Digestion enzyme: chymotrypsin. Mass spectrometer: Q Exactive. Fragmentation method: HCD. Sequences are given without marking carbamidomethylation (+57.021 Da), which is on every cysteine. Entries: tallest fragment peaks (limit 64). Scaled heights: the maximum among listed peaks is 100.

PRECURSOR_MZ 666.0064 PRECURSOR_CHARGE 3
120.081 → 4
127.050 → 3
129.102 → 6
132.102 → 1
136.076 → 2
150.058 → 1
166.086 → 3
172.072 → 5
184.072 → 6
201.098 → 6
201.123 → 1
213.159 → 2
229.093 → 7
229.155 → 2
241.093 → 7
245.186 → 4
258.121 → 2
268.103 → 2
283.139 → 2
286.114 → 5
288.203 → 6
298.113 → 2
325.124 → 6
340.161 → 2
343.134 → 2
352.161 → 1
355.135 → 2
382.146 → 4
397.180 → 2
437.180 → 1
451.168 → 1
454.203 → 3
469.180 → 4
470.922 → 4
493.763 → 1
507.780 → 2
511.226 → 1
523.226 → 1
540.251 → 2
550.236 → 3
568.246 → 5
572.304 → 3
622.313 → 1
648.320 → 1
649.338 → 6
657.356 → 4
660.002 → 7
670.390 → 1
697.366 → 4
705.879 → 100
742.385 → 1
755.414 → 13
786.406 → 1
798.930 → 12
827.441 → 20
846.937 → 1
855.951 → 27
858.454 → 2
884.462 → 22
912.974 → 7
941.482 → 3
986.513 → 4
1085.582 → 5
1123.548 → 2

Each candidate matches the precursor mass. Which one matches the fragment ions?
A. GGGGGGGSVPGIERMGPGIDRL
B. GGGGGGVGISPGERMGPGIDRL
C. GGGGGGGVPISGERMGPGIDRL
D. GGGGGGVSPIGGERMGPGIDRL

A, sequence GGGGGGGSVPGIERMGPGIDRL. Match counts for b and y ions: 19 for A, 16 for B, 16 for C and 15 for D.

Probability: 0.99
Matched peaks: 132.102 [y1], 172.072 [b3], 201.098 [a4], 229.093 [b4], 258.121 [a5], 268.103 [b5-H2O], 286.114 [b5], 288.203 [y2], 325.124 [b6-H2O], 343.134 [b6], 382.146 [b7-H2O], 469.180 [b8-H2O], 507.780 [y9 2+], 568.246 [b9-H2O], 572.304 [y10 2+], 657.356 [y12 2+], 660.002 [p-H2O 3+], 670.390 [y6], 697.366 [y13-NH3 2+], 705.879 [y13 2+], 755.414 [y14 2+], 798.930 [y15 2+], 827.441 [y16 2+], 855.951 [y17 2+], 858.454 [y8], 884.462 [y18 2+], 912.974 [y19 2+], 941.482 [y20 2+]